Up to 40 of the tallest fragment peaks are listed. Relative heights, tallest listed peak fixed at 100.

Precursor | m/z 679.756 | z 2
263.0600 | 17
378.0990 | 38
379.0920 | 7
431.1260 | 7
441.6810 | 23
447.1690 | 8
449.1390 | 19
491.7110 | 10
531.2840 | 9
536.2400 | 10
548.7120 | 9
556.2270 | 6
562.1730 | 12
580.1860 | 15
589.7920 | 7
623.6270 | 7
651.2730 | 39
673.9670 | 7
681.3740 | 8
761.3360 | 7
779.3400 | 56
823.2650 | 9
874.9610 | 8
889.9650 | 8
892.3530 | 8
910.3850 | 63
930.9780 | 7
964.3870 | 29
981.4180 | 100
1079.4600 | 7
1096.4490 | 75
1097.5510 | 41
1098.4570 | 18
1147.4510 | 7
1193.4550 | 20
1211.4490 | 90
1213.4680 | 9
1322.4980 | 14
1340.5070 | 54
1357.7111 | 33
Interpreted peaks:
| m/z | ion |
|---|---|
| 447.17 | b7-NH3++ |
| 536.24 | b4 |
| 548.71 | b9++ |
| 562.17 | y5-H2O |
| 580.19 | y5 |
| 651.27 | b5 |
| 761.34 | b6-H2O |
| 779.34 | b6 |
| 823.27 | y7 |
| 892.35 | b7-H2O |
| 910.39 | b7 |
| 964.39 | b8-NH3 |
| 981.42 | b8 |
| 1096.45 | b9 |
| 1193.46 | b10-H2O |
| 1211.45 | b10 |
Proposed peptide: [Acetyl]-QDHLDQMADDE [65%]
Observed mass: 1357.497 Da

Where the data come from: The sample material stems from Caenorhabditis elegans. Mixed-stage worm extracts; EEF-1A enriched on strong cation exchange spin columns, gel band (~50 kDa) excised, in-gel chymotrypsin or Glu-C digestion, C18 desalting; nanoLC-MS/MS on Q Exactive or timsTOF Pro. For digestion, Glu-C was used.